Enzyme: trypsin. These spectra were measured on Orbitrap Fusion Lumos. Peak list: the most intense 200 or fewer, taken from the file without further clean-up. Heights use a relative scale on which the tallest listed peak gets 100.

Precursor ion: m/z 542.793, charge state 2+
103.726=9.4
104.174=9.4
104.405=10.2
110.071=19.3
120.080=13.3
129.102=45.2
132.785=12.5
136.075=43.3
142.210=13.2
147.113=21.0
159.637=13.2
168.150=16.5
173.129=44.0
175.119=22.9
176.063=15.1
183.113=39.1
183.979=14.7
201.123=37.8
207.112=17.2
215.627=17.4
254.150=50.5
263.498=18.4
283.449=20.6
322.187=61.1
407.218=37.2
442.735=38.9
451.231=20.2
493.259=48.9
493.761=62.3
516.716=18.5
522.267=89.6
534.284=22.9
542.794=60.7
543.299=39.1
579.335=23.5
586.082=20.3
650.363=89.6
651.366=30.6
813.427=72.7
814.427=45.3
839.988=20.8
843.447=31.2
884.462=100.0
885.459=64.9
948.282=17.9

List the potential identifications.
VTAYKAEFR, probability 0.99

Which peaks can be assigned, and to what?
120.080: immonium F | 136.075: immonium Y | 173.129: a2+ | 175.119: y1+ | 183.113: b2-H2O+ | 201.123: b2+ | 254.150: b3-H2O+ | 322.187: y2+ | 407.218: y6++ | 442.735: y7++ | 451.231: y3+ | 493.259: y8++ | 522.267: y4+ | 534.284: precursor-NH3++ | 542.794: precursor++ | 543.299: precursor++ isotope | 650.363: y5+ | 651.366: y5+ isotope | 813.427: y6+ | 814.427: y6+ isotope | 884.462: y7+ | 885.459: y7+ isotope

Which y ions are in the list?
y1, y2, y3, y4, y5, y6, y7 and y8.